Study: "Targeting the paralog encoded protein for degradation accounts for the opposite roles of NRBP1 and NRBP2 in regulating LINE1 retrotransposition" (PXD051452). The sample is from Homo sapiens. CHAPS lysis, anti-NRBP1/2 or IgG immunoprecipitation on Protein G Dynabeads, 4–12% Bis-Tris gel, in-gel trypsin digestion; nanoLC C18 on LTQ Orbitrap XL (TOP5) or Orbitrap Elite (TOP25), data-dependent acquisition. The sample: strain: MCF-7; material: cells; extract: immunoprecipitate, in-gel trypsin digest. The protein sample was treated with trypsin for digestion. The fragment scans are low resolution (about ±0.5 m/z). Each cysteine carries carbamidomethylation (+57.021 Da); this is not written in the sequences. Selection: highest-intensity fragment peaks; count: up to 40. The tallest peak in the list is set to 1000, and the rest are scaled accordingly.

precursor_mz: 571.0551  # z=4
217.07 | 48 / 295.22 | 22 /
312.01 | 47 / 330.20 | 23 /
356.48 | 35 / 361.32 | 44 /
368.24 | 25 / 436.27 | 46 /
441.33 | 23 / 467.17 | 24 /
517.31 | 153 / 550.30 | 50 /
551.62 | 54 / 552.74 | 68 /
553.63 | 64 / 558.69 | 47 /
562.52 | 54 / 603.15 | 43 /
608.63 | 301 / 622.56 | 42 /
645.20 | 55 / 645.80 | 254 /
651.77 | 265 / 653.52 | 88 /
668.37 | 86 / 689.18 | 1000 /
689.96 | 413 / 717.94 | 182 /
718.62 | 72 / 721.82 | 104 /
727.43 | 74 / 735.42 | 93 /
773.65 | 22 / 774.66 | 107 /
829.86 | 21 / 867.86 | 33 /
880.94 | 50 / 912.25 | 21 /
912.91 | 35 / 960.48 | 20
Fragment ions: y5 = 622.56, y6 = 735.42, y11^2+ = 653.52, y12^2+ = 717.94, y13^2+ = 774.66, y15^2+ = 912.25, y15^3+ = 608.63, y16^3+ = 651.77, y17^3+ = 689.18, b2 = 217.07, b3 = 330.20, b9^2+ = 517.31, y18-18^3+ or y18-17^3+ = 721.82
Candidates:
#1 TDLEM(ox)QIEGLKE(me)ELAYLKK (0.40)
#2 TDLEM(ox)QIEGLKEE(me)LAYLKK (0.40)
#3 TDLEM(ox)QIEGLK(me)EELAYLKK (0.05)
Too few site-determining ions to place the modification firmly.
Protein match: Keratin, type I cytoskeletal 19 (KRT19, P08727); Taxon: Homo sapiens; Measured neutral mass: 2280.191 Da